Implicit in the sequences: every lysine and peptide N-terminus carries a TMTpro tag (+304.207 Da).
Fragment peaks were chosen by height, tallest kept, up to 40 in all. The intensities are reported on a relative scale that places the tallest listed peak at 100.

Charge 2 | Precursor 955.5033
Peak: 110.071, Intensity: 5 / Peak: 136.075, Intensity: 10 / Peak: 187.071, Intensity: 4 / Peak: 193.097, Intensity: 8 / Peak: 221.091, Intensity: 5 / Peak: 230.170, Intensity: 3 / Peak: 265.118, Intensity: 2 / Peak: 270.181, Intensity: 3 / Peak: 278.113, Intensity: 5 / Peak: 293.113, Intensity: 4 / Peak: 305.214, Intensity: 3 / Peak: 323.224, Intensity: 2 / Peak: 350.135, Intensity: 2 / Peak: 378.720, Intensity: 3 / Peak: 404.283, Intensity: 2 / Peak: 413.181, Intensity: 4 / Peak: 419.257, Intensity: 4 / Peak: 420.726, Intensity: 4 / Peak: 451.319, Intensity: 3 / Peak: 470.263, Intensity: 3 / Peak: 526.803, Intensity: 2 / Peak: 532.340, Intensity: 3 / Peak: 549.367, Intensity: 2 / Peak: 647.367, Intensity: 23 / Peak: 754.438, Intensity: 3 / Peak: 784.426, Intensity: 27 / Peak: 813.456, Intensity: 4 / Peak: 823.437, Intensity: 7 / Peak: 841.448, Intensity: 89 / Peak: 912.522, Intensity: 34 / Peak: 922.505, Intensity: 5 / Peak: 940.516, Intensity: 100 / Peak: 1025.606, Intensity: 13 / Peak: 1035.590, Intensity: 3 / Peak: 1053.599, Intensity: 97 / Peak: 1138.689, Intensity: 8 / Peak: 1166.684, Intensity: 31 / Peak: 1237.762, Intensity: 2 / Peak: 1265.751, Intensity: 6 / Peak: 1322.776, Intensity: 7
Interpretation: NLDHGVLLVGYGYEG
Reliability: 99%
Mods: only the fixed ones | Formula: C81[13C]7H133N19[15N]2O26 | Calculated mass: 1908.9906 Da | Share of listed intensity explained: 94% | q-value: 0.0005 | Precursor neutral mass: 1908.992 Da | Specificity: one end was not made by the enzyme | Residues whose order the peaks leave open: Y11-G15
Peak annotations:
Peak: 110.071, Intensity: 5 imm H / Peak: 136.075, Intensity: 10 imm Y / Peak: 187.071, Intensity: 4 y(2)-H2O / Peak: 193.097, Intensity: 8 internal GY-CO / Peak: 221.091, Intensity: 5 internal GY / Peak: 230.170, Intensity: 3 unknown / Peak: 265.118, Intensity: 2 internal YE-CO / Peak: 270.181, Intensity: 3 internal GVL / Peak: 278.113, Intensity: 5 internal GYG / Peak: 293.113, Intensity: 4 internal YE / Peak: 305.214, Intensity: 3 intact tag / Peak: 323.224, Intensity: 2 unknown / Peak: 350.135, Intensity: 2 y(3)-H2O / Peak: 378.720, Intensity: 3 unknown / Peak: 404.283, Intensity: 2 unknown / Peak: 413.181, Intensity: 4 unknown / Peak: 419.257, Intensity: 4 b(1) / Peak: 420.726, Intensity: 4 unknown / Peak: 451.319, Intensity: 3 unknown / Peak: 470.263, Intensity: 3 unknown / Peak: 526.803, Intensity: 2 unknown / Peak: 532.340, Intensity: 3 b(2) / Peak: 549.367, Intensity: 2 unknown / Peak: 647.367, Intensity: 23 b(3) / Peak: 754.438, Intensity: 3 unknown / Peak: 784.426, Intensity: 27 b(4) / Peak: 813.456, Intensity: 4 a(5) / Peak: 823.437, Intensity: 7 b(5)-H2O / Peak: 841.448, Intensity: 89 b(5) / Peak: 912.522, Intensity: 34 a(6) / Peak: 922.505, Intensity: 5 b(6)-H2O / Peak: 940.516, Intensity: 100 b(6) / Peak: 1025.606, Intensity: 13 a(7) / Peak: 1035.590, Intensity: 3 b(7)-H2O / Peak: 1053.599, Intensity: 97 b(7) / Peak: 1138.689, Intensity: 8 a(8) / Peak: 1166.684, Intensity: 31 b(8) / Peak: 1237.762, Intensity: 2 a(9) / Peak: 1265.751, Intensity: 6 b(9) / Peak: 1322.776, Intensity: 7 b(10)

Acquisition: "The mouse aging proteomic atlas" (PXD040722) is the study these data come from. Sample from Mus musculus. Sample details: strain: C57BL/6J; genotype: wild type; mixed in run: ages 6, 15, 24 and 30 months. Proteolysis was carried out with trypsin. Instrument of acquisition: Orbitrap Fusion Lumos.